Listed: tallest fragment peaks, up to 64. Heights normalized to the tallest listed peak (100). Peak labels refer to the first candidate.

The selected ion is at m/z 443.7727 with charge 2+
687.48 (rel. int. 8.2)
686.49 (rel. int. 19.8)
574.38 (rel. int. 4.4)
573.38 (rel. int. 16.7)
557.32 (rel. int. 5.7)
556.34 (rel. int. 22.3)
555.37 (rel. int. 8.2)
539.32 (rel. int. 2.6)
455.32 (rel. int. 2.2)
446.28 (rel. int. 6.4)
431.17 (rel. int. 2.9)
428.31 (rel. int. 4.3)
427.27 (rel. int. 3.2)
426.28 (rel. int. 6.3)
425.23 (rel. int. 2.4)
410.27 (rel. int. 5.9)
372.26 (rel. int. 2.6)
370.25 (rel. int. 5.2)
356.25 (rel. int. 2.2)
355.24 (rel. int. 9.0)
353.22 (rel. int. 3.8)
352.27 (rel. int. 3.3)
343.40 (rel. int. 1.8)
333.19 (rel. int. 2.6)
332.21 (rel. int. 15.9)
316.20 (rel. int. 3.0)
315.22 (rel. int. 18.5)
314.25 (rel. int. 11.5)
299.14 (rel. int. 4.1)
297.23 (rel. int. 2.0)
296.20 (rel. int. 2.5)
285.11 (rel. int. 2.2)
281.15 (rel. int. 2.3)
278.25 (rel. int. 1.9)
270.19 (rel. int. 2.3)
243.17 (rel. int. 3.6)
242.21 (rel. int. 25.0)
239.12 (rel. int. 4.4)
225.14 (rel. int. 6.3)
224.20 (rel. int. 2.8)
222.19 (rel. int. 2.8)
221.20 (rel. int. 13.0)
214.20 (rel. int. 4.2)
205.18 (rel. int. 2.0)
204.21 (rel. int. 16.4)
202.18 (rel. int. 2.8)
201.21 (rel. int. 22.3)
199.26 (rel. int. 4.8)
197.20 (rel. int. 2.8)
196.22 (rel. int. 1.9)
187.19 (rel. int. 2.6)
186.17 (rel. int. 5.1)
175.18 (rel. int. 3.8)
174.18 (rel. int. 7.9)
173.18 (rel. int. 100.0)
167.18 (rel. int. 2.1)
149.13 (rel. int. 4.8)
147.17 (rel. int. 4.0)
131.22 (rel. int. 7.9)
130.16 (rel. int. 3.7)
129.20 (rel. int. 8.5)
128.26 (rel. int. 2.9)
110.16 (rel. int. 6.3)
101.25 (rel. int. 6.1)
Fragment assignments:
- a2, 173.18
- b2, 201.21
- y5-NH3, 556.34
- y6, 686.49
- y3-NH3, 315.22
- y5, 573.38
- y2, 204.21
- y3, 332.21
- b3, 314.25
- y1-H2O, 129.20
- b5, 555.37
- y6 iso1, 687.48
- y5-NH3 iso1, 557.32
- y2-H2O, 186.17
- y5 iso1, 574.38
- y4-NH3, 428.31
- y1, 147.17
- b3-H2O, 296.20
- b4-NH3, 425.23
Sequences that fit:
* SLIQLQGK - 98%
Calculated mass: 885.5284 Da | Bond coverage: 5 of 7 | Protein match: Uncharacterized protein (Tb10.26.0630, Q389K6) | Residues: 1285-1292 | Neutral mass: 885.531 Da | Order not fixed by the main ion series: S1-L2, Q4-L5

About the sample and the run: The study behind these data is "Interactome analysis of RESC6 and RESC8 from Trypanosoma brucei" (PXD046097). The specimen is from Trypanosoma brucei. Recorded for this sample: strain: procyclic form 29-13; material: mitochondrial extract; extract: streptavidin pulldown of biotinylated proteins; genotype: RESC6-TurboID, RESC14 RNAi. The proteins had been digested by trypsin. Tandem mass spectra were obtained on Orbitrap Fusion Lumos by means of HCD fragmentation. Low-resolution MS/MS; allow 0.5 m/z on fragment masses.